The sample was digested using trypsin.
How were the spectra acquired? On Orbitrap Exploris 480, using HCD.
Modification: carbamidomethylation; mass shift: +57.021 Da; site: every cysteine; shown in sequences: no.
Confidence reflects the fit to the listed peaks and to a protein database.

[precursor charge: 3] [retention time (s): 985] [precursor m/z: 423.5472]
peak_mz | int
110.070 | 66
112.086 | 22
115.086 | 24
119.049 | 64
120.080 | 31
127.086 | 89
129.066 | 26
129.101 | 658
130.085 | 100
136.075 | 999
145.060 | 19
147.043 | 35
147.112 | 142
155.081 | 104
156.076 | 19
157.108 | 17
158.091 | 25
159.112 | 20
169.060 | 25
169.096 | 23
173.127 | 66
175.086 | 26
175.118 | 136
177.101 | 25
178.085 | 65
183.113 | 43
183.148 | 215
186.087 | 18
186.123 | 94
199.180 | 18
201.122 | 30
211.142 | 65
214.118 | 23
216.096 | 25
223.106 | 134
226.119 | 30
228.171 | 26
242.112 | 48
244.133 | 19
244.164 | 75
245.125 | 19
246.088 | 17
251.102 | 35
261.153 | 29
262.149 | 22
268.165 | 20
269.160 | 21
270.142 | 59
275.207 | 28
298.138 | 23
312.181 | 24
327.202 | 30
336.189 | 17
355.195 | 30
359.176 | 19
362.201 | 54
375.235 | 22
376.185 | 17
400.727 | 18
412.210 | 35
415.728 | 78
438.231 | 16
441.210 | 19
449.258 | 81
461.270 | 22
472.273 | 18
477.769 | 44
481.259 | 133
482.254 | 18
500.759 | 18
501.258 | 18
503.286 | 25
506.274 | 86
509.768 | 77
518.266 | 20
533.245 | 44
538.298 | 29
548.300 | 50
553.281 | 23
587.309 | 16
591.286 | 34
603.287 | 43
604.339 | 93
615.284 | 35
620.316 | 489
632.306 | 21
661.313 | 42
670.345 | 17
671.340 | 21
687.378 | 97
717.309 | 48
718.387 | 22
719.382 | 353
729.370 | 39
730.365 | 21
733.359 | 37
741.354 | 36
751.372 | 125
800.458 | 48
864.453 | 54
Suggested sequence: YSGPIM[Oxidation]TNNKK (prob. 99%)
PTMs: oxidation on M6
Formula: C54H89N15O18S
Calculated monoisotopic mass: 1267.6231 Da
Precursor mass error: -2.6 ppm
Cleavages seen: 9 of 10
Order not shown by the fragments: none
Assignments: 136.075 is immonium Y | 129.101 is y1-H2O | 147.112 is y1 | 223.106 is a2 | 481.259 is y8++ | 751.372 is y6 | 130.085 is y1-NH3 | 687.378 is y6-CH4SO | 604.339 is y5 | 449.258 is y8-CH4SO++ | 509.768 is y9++ | 864.453 is y7 | 242.112 is internal SGP | 800.458 is y7-CH4SO | 477.769 is y9-CH4SO++ | 733.359 is y6-H2O | 251.102 is b2 | 355.195 is internal SGPI | 275.207 is y2 | 503.286 is y4 | 553.281 is y10++ | 518.266 is b5 | 268.165 is internal GPI | 501.258 is y9-NH3++ | 500.759 is y9-H2O++ | 376.185 is y6++ | 587.309 is y5-NH3
Likely also present: KVNMISR (2+, m/z 424.24): 175.118 is y1 | 228.171 is b2 | 262.149 is y2 | 375.235 is y3 | 506.274 is y4 | 620.316 is y5 | 719.382 is y6